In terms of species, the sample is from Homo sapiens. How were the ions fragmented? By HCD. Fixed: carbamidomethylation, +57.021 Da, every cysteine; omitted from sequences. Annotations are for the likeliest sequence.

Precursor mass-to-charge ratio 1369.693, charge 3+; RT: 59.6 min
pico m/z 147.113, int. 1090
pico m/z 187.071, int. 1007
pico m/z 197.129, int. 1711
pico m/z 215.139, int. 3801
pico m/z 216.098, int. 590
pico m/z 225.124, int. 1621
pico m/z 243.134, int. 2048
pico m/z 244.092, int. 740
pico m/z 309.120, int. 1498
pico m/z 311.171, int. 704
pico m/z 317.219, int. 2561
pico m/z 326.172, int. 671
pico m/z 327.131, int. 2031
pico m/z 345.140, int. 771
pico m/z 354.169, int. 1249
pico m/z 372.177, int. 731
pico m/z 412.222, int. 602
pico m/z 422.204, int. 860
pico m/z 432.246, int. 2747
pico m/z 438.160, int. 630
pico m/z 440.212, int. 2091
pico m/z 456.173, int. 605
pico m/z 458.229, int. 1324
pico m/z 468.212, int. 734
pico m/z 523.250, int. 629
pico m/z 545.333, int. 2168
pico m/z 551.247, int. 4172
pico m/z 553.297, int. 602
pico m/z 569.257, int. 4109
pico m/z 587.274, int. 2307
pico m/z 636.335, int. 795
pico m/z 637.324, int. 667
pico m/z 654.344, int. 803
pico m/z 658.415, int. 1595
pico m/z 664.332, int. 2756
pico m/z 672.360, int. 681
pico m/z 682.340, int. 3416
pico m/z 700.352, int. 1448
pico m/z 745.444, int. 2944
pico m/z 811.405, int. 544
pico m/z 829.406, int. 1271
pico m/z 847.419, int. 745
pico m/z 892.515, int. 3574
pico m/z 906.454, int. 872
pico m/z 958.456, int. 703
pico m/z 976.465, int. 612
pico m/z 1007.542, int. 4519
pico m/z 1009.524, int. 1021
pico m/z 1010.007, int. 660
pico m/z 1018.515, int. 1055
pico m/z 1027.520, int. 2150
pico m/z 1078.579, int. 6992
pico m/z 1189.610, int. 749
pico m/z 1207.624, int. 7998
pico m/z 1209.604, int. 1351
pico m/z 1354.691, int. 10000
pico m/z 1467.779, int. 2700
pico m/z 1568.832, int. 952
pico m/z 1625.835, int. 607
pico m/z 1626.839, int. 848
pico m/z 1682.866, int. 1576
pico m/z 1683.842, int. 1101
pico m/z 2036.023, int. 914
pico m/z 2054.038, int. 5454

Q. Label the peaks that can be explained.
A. 1354.69 [y12] | 1207.62 [y11] | 1078.58 [y10] | 1007.54 [y9] | 215.14 [TL internal] | 892.52 [y8] | 745.44 [y7] | 432.25 [y4] | 1467.78 [y13] | 317.22 [y3] | 545.33 [y5] | 1027.52 [y19^2] | 243.13 [EL internal] | 197.13 [TL-H2O internal] | 225.12 [EL-H2O internal] | 658.42 [y6] | 1682.87 [y16] | 354.17 [EEL-H2O internal] | 1683.84 [b15] | 147.11 [y1] | 1018.52 [y19-H2O^2] | 187.07 [EG internal] | 1568.83 [y14] | 906.45 [y17^2] | 1626.84 [y15 13C] | 345.14 [EGGT internal] | 1189.61 [y11-H2O] | 244.09 [EGG internal] | 372.18 [EEL internal] | 1625.84 [y15] | 216.10 [GGT internal]

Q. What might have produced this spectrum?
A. ARLVFPPGM(+15.99)EELQAQLEKELEGGTLFEADFSLLDGIK
ID confidence: 90%

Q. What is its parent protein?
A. Polyunsaturated fatty acid lipoxygenase ALOX15 (ALOX15, P16050), residues 249 to 285.